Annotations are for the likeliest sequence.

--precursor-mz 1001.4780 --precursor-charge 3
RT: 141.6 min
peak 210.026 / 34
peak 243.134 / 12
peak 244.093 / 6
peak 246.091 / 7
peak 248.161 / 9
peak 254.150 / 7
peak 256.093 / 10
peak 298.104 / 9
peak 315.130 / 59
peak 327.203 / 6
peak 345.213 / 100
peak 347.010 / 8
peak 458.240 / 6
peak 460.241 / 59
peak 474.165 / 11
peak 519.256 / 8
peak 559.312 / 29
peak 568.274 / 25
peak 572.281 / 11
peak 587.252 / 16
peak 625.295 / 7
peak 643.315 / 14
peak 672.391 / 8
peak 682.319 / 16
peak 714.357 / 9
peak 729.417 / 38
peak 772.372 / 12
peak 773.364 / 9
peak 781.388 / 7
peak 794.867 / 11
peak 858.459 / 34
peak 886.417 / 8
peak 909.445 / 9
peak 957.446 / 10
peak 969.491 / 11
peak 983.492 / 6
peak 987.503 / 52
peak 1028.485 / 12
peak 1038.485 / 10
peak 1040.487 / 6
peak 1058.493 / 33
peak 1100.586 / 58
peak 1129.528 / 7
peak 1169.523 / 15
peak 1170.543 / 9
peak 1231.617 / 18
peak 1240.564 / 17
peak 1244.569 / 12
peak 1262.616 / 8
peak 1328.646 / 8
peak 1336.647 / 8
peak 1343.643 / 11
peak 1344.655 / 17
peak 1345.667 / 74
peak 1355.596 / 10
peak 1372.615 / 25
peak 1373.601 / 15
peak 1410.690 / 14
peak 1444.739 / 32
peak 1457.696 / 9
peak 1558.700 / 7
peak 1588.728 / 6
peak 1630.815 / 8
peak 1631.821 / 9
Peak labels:
y2	248.161
y3	345.213
y4	460.241
y5	559.312
y6	672.391
y7	729.417
y8	858.459
y9	987.503
y10	1100.586
y11	1231.617
y12	1345.667
y13	1444.739
y14	1630.815
y25^2	1344.655
b3	315.130
b6	568.274
b7	625.295
b8	772.372
b9	886.417
b10	957.446
b11	1028.485
b12	1129.528
b14	1372.615
b15	1558.700
y3-H2O	327.203
y9-H2O	969.491
y12-NH3	1328.646
y13-NH3^2	714.357
b3-NH3	298.104
b14-NH3	1355.596
int LE	243.134
int NE	244.093
int NM	246.091
int PGV	254.150
int PGVGF	458.240
int PGVGFN	572.281
y14+i	1631.821
Peptide: NAEPGVGFNAATNEWVNMLEEGIVDPTK (high)
Calculated monoisotopic mass: 3001.4128 Da
Bond coverage: 21 of 27
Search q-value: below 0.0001
Order not fixed by the main ion series: N1-E3, P4-V6, N13-E14, T27-K28

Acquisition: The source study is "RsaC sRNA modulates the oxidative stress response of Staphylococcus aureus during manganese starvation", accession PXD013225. Sample origin: Staphylococcus aureus. Sample details: material: cytoplasmic proteins; method: label-free nanoLC-MS/MS. Digest: trypsin.